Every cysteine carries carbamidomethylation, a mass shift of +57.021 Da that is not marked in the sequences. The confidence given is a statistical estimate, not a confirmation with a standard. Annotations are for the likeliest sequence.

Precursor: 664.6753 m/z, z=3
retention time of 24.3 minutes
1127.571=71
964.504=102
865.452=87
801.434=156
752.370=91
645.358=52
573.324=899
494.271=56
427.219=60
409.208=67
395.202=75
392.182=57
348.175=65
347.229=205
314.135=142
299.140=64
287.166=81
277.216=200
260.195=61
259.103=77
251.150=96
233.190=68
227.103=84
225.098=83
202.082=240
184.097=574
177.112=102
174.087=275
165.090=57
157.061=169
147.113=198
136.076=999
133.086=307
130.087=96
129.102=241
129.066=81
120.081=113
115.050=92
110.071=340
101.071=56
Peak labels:
y1 +K: 147.11
y2 +L: 260.20
y3 +S: 347.23
y5 +PE: 573.32
y5^2: 287.17
y6 +K[Succinyl]: 801.43
y7 +Y: 964.50
y8 +Y: 1127.57
b2 +NS: 202.08
b3 +G: 259.10
b7^2: 348.18
b8 +G: 752.37
b9 +I: 865.45
y1-H2O: 129.10
y1-NH3: 130.09
a2: 174.09
HS internal: 225.10
PE internal: 227.10
IH internal: 251.15
PES internal: 314.14
YK[Succinyl] internal: 392.18
IHSG internal: 395.20
PESL internal: 427.22
imm(H): 110.07
imm(Y): 136.08
Hits:
1. NSGVIHSGIYYK[Succinyl]PESLK (90%)
Chemical formula: C90H138N22O29
Calculated monoisotopic mass: 1991.0000 Da
Error: +2.0 ppm
Intensity explained: 70%
Protein: L-2-hydroxyglutarate dehydrogenase, mitochondrial (L2hgdh, Q91YP0)
Precursor neutral mass: 1991.004 Da
Order not fixed by the main ion series: N1-S2, V4-S7, P13-E14

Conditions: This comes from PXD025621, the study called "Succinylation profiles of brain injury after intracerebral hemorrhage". The sample analysed here came from Mus musculus. Experimental condition: strain: C57BL/6; material: brain tissue; treatment: sham (saline injection); time: 3 days after surgery; extract: succinyllysine-enriched peptides. The peptides come from proteins digested with trypsin. Fragment spectra were generated by HCD and measured on Q Exactive HF.